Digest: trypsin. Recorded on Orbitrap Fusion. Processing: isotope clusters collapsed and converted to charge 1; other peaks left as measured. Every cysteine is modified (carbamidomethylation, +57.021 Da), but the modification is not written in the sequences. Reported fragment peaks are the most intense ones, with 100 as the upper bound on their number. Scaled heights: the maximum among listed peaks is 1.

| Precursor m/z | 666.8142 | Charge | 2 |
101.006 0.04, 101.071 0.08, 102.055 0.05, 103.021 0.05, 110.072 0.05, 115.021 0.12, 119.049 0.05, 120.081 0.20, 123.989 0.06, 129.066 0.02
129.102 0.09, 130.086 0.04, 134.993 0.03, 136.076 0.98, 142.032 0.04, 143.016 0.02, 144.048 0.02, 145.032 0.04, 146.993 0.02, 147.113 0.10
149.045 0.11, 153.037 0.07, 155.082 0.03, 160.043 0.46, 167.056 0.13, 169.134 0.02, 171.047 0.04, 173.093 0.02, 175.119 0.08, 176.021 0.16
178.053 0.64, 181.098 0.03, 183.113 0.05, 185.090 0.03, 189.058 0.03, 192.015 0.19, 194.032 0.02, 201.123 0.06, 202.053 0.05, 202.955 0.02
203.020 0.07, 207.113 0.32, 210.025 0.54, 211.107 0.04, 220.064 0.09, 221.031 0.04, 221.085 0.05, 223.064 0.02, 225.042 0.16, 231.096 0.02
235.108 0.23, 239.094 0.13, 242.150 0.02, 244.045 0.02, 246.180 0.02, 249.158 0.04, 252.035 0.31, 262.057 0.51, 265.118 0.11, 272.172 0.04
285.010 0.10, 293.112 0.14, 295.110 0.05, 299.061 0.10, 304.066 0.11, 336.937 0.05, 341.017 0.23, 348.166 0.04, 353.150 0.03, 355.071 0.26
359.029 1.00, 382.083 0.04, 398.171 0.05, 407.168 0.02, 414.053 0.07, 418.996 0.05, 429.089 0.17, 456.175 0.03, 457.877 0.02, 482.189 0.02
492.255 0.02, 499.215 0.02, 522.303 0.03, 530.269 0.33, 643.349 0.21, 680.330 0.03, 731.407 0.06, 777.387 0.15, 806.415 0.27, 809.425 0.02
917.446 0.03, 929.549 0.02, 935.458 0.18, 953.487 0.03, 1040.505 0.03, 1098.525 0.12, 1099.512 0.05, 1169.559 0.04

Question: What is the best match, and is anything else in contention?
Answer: YAYEYLGNSPR (99%)

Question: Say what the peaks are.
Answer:
mz,ion
102.055,imm(E)
136.076,imm(Y)
175.119,y1
207.113,a2
235.108,b2
272.172,y2
398.171,b3
456.175,int YEY
530.269,y5
643.349,y6
806.415,y7
917.446,y8-H2O
935.458,y8
1098.525,y9
1169.559,y10

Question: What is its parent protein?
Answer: Dynein axonemal heavy chain 12 (DNAH12, Q6ZR08), residues 1215 to 1225.